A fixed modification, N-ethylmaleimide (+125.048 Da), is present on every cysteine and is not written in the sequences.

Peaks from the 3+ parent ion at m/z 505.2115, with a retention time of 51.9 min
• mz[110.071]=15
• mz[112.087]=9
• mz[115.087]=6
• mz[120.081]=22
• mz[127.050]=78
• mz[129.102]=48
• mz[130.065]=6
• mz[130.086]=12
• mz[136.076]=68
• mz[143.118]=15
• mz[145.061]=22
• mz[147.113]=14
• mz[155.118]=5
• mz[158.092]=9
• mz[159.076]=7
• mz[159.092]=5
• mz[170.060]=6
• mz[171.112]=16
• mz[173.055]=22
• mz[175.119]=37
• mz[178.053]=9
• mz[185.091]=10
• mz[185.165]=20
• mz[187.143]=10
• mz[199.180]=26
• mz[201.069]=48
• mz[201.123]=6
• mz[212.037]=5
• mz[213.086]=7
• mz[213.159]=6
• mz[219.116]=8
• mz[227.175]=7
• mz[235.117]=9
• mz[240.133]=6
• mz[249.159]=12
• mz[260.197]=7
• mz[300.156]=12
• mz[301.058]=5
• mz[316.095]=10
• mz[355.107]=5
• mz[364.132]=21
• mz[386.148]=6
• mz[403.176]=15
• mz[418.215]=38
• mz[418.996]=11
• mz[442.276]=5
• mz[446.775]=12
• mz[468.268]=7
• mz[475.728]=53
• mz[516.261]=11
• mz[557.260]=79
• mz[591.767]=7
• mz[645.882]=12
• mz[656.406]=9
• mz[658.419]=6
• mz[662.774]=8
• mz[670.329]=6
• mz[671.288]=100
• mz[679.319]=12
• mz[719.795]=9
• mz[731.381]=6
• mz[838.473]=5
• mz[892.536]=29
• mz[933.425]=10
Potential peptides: {"GDCYDRYLCR": "99%"}
Cleavages seen: 8 of 9; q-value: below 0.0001; Taxon: Rattus norvegicus; Order taken from the database: G1-D2
Peak identities: y8(2+) at 671.288; y7(2+) at 557.260; Imm-Y at 136.076; y6(2+) at 475.728; y5(2+) at 418.215; y1 at 175.119; a2 at 145.061; b2 at 173.055; y2 at 403.176; y4 at 679.319; y3 at 516.261; y6-NH3 at 933.425; y9-H2O(2+) at 719.795; y1-NH3 at 158.092; Imm-R-NH3 at 112.087; y8-NH3(2+) at 662.774; y2-NH3 at 386.148

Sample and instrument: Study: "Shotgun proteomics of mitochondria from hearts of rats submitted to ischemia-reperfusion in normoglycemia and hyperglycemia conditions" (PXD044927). Origin (species): Rattus norvegicus. Recorded for this sample: material: cardiac mitochondria; treatment: ex vivo ischemia-reperfusion; medium: hyperglycemic Krebs-Henseleit buffer. The sample was digested using trypsin. Data were collected on Q Exactive HF.